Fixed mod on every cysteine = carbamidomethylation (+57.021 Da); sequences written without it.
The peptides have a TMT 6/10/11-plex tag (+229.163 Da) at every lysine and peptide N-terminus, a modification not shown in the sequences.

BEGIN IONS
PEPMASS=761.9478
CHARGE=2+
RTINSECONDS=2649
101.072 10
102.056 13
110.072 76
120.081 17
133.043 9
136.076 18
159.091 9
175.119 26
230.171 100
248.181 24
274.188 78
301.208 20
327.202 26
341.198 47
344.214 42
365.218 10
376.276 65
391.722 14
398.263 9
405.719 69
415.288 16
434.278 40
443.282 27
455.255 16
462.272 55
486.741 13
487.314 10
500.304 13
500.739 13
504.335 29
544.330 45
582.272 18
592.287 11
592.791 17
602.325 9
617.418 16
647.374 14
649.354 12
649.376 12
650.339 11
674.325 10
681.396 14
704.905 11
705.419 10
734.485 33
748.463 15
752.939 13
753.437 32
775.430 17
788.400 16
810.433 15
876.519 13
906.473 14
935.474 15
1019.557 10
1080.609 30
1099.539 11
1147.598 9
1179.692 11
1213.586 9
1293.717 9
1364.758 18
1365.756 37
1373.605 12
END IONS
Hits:
* NVGFQMLQK: very strong, 99%
Modified residues: only the fixed ones
Formula: C63[13C]8H117N15[15N]2O17S
Monoisotopic mass: 1521.8743 Da
Error: +4.4 ppm
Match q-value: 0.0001
Protein: Splicing factor, arginine/serine-rich 14 (Predicted) (Sugp2, A6KA71)
Taxon: Rattus norvegicus
Precursor neutral mass: 1521.881 Da
Annotation:
230.171	tag ion
376.276	y1
344.214	b1
753.437	p-NH3++
1080.609	y7
504.335	y2
443.282	b2
120.081	F immonium
775.430	b5
617.418	y3
415.288	a2
748.463	y4
906.473	b6
647.374	b4
876.519	y5
500.304	b3
752.939	p-H2O++
487.314	y2-NH3
101.072	Q immonium
1019.557	b7
Apparently also in the isolation window: GVTGHEVCNYFWNVDVR [z=3] - y1 175.119, y2 274.188, b4 544.330, y5 602.325, b6 810.433, y7 935.474

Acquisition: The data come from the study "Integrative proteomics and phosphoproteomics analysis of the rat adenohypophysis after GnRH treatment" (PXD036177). This sample is of Rattus norvegicus origin. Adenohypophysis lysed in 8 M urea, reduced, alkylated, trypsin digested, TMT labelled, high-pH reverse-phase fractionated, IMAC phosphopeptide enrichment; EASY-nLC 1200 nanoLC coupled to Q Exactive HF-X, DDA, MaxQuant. Sample conditions: material: adenohypophysis; multiplexed conditions: negative control and GnRH (gonadorelin) treated. Peptides were generated by digestion with trypsin. The method of fragmentation was HCD.